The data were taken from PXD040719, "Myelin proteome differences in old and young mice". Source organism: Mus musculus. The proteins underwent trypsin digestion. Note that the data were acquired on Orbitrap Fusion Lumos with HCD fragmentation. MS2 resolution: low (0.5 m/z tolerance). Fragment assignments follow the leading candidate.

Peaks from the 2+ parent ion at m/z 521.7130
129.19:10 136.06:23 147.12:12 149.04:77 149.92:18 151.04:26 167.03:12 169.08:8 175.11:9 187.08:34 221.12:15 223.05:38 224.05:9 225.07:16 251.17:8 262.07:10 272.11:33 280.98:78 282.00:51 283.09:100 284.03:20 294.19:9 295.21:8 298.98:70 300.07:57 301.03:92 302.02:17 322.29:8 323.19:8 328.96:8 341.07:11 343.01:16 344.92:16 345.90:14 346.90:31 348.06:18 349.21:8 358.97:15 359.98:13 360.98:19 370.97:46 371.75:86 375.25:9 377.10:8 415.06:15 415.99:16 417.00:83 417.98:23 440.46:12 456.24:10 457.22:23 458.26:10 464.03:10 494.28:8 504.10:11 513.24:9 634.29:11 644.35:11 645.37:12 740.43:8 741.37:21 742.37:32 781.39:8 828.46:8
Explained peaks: 129.19 -> y1-H2O | 147.12 -> y1 | 262.07 -> b2 or y2 | 464.03 -> y4 | 634.29 -> y6 | 781.39 -> y7 or b7
Call: NM[Oxidation]M[Oxidation]GLDSDK (0.90)
Elemental formula: C39H67N11O18S2
Calculated monoisotopic mass: 1041.4107 Da
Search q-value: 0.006
Protein: Myelin protein P0 (Mpz, A0A5F8MPM4)
Organism: Mus musculus
Stretches of unproven order: N1-M3, G4-L5, D6-D8